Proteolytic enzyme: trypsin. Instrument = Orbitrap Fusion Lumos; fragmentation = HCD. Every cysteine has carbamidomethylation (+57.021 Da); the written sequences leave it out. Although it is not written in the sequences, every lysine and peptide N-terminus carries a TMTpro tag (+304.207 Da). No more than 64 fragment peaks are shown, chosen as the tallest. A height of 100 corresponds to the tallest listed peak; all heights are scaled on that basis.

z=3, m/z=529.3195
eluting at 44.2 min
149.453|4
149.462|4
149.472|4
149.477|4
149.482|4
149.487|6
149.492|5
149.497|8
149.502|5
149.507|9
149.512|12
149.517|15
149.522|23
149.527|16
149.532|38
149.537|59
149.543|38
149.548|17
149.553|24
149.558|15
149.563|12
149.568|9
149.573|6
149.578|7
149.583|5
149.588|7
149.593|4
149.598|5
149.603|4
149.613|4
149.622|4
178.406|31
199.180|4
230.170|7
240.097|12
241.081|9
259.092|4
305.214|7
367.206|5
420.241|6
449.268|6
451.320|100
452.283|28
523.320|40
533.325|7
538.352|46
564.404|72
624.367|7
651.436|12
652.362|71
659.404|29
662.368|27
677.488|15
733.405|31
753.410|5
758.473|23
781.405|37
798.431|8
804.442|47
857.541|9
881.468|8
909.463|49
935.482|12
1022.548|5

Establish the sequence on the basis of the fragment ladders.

The neutral mass is 1584.937 Da for the 3+ precursor at m/z 529.3195.

The y-ion series, read from the C-terminus, with a start of 19.018 (water plus a proton):
y1 451.320: +432.302 = K(+304.21)
y2 564.404: +113.084 = L/I
y3 677.488: +113.084 = L/I
Remaining mass between the last y ion and MH+: 908.46 = an open gap

b series, N-terminal residue first, counted from a proton (1.007):
b1 452.283: +451.276 = F with the terminal +304.21
b2 523.320: +71.037 = A
b3 652.362: +129.042 = E
b4 781.405: +129.043 = E
b5 909.463: +128.058 = Q
b6 1022.548: +113.085 = L/I
From the last b ion up to MH+ less water: 545.39 = a gap, perhaps K(+304.21) + L/I

Spectrum assigned to FAEEQLLK (calc. 1584.937 Da). The mass differences alone cannot distinguish L from I.

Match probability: 0.99
Peaks accounted for: whole tag (305.214) | y1 (451.320) | b1 (452.283) | b2 (523.320) | y2 (564.404) | a3 (624.367) | b3 (652.362) | y3 (677.488) | a4 (753.410) | b4 (781.405) | a5 (881.468) | b5 (909.463) | b6 (1022.548)